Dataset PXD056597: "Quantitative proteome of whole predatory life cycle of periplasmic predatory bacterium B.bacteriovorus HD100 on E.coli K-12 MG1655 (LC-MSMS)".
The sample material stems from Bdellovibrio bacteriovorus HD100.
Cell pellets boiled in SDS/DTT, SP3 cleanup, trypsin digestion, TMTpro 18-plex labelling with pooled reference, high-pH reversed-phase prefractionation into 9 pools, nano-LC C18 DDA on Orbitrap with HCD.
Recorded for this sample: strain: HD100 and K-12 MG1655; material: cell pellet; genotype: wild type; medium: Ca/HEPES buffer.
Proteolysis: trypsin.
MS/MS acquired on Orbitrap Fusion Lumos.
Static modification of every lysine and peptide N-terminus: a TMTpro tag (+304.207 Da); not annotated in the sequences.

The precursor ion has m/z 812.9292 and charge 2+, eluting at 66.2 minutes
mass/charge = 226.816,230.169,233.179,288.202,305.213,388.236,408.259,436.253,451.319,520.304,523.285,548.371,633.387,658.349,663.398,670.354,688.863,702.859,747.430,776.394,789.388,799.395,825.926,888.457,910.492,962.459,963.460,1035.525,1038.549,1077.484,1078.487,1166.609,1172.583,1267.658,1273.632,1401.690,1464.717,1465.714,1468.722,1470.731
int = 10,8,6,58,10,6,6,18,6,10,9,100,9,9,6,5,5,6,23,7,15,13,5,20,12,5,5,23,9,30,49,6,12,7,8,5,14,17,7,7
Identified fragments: 305.213 whole tag; 408.259 a1; 436.253 b1; 451.319 y1; 523.285 b2; 548.371 y2; 663.398 y3; 670.354 b3; 799.395 b4; 962.459 b5; 963.460 b5 iso1; 1077.484 b6; 1172.583 y7-NH3
Likeliest peptide: MSFEYDPK
Match probability: 0.98
Modifications: only the fixed ones; Explained intensity: 39%; Organism: Bdellovibrio bacteriovorus; Precursor neutral mass: 1623.844 Da
Further peaks fit a co-eluting peptide: TNLNYQQTHFVMSAPDIR (3+), giving 288.202 y2; 520.304 b2; 633.387 b3; 658.349 y6; 747.430 b4; 789.388 y7; 888.457 y8; 910.492 b5; 1035.525 y9; 1038.549 b6; 1166.609 b7; 1267.658 b8; 1273.632 y11; 1401.690 y12